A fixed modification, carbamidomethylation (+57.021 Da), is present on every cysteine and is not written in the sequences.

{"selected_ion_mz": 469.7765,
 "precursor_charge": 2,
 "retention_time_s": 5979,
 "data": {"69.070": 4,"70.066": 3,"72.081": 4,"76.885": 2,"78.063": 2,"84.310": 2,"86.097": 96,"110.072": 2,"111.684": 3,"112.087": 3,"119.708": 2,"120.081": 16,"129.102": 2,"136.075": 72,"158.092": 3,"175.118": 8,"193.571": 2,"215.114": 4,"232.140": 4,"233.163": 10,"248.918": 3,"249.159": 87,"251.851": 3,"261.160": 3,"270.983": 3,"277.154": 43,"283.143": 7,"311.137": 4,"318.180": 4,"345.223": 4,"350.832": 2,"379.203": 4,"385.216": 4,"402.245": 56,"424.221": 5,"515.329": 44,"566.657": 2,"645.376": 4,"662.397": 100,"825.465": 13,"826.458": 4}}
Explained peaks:
86.097  imm(L/I)
112.087  imm(R-NH3)
120.081  imm(F)
136.075  imm(Y)
158.092  y1-NH3+
175.118  y1+
215.114  y2-NH3+
232.140  y2+
233.163  internal FI-CO
249.159  a2+
261.160  internal FI
277.154  b2+
283.143  internal YF-CO
311.137  internal YF
318.180  internal FIG
345.223  y3+
385.216  y4-NH3+
402.245  y4+
424.221  b3+
515.329  y5+
645.376  y6-NH3+
662.397  y6+
825.465  y7+
Match: IYFIGLGR
Probability correct: 0.99
Bond coverage: 7 of 7
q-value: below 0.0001
Protein's organism: Bacillus atrophaeus
Precursor neutral mass: 937.538 Da

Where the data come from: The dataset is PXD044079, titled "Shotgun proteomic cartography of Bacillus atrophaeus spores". Source species: Bacillus atrophaeus ATCC 9372. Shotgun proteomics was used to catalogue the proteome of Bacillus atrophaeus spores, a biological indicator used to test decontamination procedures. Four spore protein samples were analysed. Recorded for this sample: strain: ATCC 9372; material: spores; extract: SDS-PAGE single band, trypsin digest. Cleavage enzyme: trypsin. Recorded on Q Exactive HF.